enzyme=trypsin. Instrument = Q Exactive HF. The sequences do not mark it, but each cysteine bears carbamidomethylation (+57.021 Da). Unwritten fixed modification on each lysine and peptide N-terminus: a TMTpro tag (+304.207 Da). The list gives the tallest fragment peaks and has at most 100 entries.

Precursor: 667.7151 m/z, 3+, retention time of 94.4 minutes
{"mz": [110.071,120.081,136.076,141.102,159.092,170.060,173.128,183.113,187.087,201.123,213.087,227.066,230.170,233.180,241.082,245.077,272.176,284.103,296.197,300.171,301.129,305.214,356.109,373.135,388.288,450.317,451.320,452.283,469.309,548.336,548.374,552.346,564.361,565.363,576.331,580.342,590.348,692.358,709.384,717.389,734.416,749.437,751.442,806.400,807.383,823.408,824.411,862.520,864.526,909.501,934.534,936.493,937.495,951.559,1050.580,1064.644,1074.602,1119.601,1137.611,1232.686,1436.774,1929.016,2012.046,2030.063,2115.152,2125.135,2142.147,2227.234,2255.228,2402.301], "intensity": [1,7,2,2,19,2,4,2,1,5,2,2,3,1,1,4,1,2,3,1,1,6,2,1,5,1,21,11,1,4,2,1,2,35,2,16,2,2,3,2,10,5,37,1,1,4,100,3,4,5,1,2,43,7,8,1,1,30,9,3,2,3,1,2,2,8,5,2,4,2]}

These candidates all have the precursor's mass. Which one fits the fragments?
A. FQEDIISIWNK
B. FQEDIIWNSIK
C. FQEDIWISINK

A, FQEDIISIWNK. Ion matches (b and y): 14 for A, 9 for B and 9 for C.

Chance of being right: 0.99
Assigned peaks:
451.320  y(1)
565.363  y(2)
751.442  y(3)
864.526  y(4)
951.559  y(5)
1064.644  y(6)
452.283  b(1)
580.342  b(2)
709.384  b(3)
824.411  b(4)
937.495  b(5)
1050.580  b(6)
1137.611  b(7)
1436.774  b(9)
548.336  y(2)-NH3
734.416  y(3)-NH3
934.534  y(5)-NH3
692.358  b(3)-NH3
806.400  b(4)-H2O
807.383  b(4)-NH3
1119.601  b(7)-H2O
1232.686  b(8)-H2O
552.346  a(2)
909.501  a(5)
173.128  internal-IS-CO
183.113  internal-IS-H2O
201.123  internal-IS
227.066  internal-ED-H2O
245.077  internal-ED
272.176  internal-IW-CO
300.171  internal-IW
301.129  internal-WN
373.135  internal-QED
120.081  immonium F
159.092  immonium W
305.214  tag ion